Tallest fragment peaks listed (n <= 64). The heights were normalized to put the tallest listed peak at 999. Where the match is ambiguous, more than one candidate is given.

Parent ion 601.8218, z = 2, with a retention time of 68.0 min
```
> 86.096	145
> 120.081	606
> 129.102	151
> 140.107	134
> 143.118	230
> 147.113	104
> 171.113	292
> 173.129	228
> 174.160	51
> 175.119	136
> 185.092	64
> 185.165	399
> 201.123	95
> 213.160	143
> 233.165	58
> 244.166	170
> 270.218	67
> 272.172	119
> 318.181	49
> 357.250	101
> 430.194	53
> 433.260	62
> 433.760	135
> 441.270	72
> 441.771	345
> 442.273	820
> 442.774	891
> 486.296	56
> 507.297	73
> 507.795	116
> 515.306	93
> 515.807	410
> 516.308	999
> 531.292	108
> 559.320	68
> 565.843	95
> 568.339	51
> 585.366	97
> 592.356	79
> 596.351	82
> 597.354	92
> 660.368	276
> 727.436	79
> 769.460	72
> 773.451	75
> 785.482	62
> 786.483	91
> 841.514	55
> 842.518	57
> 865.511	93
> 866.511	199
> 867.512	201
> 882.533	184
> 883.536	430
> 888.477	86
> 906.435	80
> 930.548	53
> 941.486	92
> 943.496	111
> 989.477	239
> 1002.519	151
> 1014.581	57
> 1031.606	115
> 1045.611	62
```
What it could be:
1) SLNDITAK(+56.03)ER	about even, 40%
Assigned peaks: 86.10 imm(L/I), 173.13 a2, 175.12 y1, 201.12 b2, 430.19 b4, 559.32 y4, 660.37 y5, 773.45 y6, 888.48 y7, 1002.52 y8

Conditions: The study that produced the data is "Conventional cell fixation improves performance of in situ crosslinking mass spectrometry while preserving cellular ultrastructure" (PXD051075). The study's record names Escherichia coli and Homo sapiens. Conditions of this sample: strain: A549; material: cells; treatment: 4% formaldehyde fixation; dose: 1 mM labeling reagent; time: 30 min labeling; medium: Ham's F-12K with 10% FBS. The peptides result from digestion with trypsin. The fragmentation method was HCD, and the measurements were made on Orbitrap Eclipse.